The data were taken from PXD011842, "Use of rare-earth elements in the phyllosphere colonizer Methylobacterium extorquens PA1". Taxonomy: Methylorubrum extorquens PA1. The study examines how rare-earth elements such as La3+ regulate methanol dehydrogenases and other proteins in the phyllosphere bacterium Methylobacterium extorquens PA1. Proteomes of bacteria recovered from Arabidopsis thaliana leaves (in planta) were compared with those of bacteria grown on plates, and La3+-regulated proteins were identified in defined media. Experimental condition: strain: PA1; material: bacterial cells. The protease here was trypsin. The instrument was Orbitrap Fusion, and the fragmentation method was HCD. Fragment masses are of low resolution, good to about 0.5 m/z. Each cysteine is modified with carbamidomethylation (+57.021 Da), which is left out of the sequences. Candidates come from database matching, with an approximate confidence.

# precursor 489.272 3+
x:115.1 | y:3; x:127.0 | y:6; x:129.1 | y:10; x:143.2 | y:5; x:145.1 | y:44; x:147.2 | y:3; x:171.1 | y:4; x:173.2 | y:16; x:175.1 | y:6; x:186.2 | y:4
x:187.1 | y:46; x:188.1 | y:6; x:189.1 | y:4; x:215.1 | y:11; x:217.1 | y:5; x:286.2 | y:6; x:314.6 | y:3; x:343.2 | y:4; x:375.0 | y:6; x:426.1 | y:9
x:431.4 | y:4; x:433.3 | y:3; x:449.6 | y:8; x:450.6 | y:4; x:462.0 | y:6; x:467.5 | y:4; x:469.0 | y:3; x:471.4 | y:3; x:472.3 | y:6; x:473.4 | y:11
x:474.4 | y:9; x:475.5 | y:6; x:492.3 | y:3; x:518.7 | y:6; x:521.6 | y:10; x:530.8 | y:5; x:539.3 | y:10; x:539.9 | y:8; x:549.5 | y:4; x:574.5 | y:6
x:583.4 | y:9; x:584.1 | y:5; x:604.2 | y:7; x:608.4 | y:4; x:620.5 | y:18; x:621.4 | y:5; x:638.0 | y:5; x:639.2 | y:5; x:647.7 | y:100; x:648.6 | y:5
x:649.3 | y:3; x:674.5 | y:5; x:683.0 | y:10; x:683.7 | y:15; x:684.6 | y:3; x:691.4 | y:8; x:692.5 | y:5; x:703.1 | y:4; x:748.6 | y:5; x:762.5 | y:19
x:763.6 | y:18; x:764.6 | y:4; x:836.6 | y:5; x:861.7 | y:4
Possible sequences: {"TASESELKVAFRK": "99%"}
Elemental formula: C64H108N18O21
Calculated mass: 1464.7936 Da
Intensity explained: 43%
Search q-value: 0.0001
Precursor neutral mass: 1464.794 Da
Order not fixed by the main ion series: S3-E4, S5-E6, A10-R12
Interpreted peaks: y1 +K (147.2), y4 +AFR (521.6), y5 +V (620.5), y6 +K (748.6), y6^2 (375.0), y7 +L (861.7), y7^2 (431.4), y9^2 +SE (539.3), y11^2 +SE (647.7), y12^2 +A (683.0), b2 +TA (173.2), b9^2 (473.4), y1-18 (129.1), a2 (145.1), y5+i (621.4)